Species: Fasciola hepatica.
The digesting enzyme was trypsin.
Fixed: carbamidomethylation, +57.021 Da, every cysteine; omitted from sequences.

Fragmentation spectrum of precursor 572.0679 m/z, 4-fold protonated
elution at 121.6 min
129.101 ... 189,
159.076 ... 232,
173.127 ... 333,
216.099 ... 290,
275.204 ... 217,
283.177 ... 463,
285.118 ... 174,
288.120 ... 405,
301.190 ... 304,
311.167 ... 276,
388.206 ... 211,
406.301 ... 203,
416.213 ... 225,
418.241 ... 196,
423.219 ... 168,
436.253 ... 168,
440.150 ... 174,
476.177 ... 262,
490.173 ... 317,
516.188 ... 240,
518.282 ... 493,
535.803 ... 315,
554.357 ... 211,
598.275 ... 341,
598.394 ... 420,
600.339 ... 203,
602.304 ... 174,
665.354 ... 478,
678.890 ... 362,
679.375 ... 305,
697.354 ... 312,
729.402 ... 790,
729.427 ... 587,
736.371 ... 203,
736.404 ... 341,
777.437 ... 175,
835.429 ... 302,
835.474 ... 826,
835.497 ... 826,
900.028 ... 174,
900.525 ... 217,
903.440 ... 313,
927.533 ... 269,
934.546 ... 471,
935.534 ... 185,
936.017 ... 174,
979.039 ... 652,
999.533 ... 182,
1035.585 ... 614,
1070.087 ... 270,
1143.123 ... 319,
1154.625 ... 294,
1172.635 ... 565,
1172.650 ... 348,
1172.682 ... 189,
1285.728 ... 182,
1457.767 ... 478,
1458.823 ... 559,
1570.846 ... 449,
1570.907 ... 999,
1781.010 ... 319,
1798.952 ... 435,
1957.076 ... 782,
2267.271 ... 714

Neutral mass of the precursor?
Take the m/z, subtract 1.00728, multiply what remains by 4, and you get 2284.242 Da.

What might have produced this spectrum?
AGSISAEVLTAIHTVVAFGGEKK
Est. probability: 99%
Runners-up: none found

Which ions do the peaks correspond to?
1570.91 y15
835.47 y8
835.50 y16++
729.40 y14++
1957.08 y19
979.04 y19++
1035.59 y10
665.35 y6
934.55 y9
288.12 int. SAE
678.89 y13++
1172.65 y11
598.28 b7-H2O
736.40 y7
1781.01 y17-H2O
697.35 b8-H2O
1154.63 y11-H2O
216.10 b3
311.17 b4-H2O
1070.09 b22++
159.08 int. SA
416.21 b5
275.20 y2
900.53 y17++ iso1
600.34 y17+++
418.24 y8++
935.53 y18++
1285.73 y12
777.44 y15-NH3++
900.03 y17++

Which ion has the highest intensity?
m/z 1570.907 is y15: the last 15 residues (LTAIHTVVAFGGEKK), charge 1+.

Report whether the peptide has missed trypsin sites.
1 missed, following K22.